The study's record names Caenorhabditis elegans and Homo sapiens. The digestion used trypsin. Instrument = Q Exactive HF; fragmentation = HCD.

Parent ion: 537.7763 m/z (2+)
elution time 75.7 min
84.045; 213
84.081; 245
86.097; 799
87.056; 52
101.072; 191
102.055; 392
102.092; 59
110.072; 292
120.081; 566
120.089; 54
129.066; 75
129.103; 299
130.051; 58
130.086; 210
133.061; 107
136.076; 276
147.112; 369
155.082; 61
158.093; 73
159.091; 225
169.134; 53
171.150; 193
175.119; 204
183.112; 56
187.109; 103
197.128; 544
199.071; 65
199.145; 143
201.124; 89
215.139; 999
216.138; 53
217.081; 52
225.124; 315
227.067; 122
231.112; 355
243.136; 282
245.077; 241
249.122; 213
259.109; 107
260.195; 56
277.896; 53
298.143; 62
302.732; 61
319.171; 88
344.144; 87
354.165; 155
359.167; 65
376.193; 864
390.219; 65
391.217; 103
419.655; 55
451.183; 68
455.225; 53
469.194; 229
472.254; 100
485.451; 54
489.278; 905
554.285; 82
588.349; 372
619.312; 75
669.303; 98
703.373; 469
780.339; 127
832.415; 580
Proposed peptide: ELEDVLGGSR (0.99)
Modified residues: none | Theoretical neutral mass: 1073.5353 Da | Precursor error: +2.6 ppm | Share of listed intensity explained: 55% | Cleavages seen: 7 of 9 | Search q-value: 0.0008 | From protein: Serpin domain-containing protein (srp-2, O17365) | Position in protein: 50-59 | Precursor neutral mass: 1073.538 Da
Matched peaks:
  84.05 imm E-H2O
  86.10 imm L/I
  102.06 a1
  158.09 y1-NH3
  175.12 y1
  215.14 a2
  217.08 int(ED-CO)
  225.12 b2-H2O
  227.07 int(ED-H2O)
  243.14 b2
  245.08 int(ED)
  319.17 y3
  344.14 int(EDV)
  354.17 b3-H2O
  359.17 y4-NH3
  376.19 y4
  469.19 b4-H2O
  472.25 y5-NH3
  489.28 y5
  588.35 y6
  703.37 y7
  832.42 y8